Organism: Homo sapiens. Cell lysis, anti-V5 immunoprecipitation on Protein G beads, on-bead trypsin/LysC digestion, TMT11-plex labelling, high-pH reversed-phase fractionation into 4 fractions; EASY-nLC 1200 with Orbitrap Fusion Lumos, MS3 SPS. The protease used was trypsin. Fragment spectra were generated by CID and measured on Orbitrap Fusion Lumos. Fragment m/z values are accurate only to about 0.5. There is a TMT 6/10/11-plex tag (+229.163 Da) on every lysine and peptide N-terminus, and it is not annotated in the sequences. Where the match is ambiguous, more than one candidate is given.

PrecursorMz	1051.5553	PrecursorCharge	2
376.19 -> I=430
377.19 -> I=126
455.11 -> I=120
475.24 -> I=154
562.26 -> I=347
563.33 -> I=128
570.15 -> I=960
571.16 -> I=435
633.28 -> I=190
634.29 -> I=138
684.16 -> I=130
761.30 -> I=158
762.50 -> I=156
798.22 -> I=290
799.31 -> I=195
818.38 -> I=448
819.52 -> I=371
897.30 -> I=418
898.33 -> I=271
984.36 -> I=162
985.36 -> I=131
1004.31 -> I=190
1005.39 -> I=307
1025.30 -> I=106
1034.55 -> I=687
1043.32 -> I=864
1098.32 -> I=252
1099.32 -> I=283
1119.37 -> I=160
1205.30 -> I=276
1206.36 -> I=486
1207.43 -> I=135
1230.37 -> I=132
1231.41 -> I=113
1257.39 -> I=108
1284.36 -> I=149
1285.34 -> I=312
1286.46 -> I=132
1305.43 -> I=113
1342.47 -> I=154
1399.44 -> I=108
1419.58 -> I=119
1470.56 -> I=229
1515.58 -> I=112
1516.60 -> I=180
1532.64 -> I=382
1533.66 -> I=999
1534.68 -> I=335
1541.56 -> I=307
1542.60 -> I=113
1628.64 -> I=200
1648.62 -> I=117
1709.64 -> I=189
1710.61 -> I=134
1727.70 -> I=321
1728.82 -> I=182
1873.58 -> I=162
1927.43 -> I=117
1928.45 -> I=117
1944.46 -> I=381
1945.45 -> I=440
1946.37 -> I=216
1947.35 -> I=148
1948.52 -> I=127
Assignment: PQDNNVSNWGGAASVK, 99%
Chemical formula: C85[13C]8H146N24[15N]2O29
Calculated monoisotopic mass: 2101.0958 Da
Precursor error: +0.1 ppm
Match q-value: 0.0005
Species: Homo sapiens
Measured neutral mass: 2101.096 Da
Order taken from the database: P1-Q2, G11-A12
Marked peaks:
570.15,b3
1043.32,prec-17(2+)
818.38,y7
571.16,b3 iso1
376.19,y1
897.30,b6
1532.64,y13
562.26,y3
798.22,b5
898.33,b6 iso1
1098.32,b8
799.31,b5 iso1
633.28,y4
1004.31,y8
1709.64,b15-17
984.36,b7
761.30,y6
475.24,y2
1284.36,b9
1710.61,b15-17 iso1
684.16,b4
563.33,y3 iso1
377.19,y1 iso1
455.11,b2
1515.58,y13-17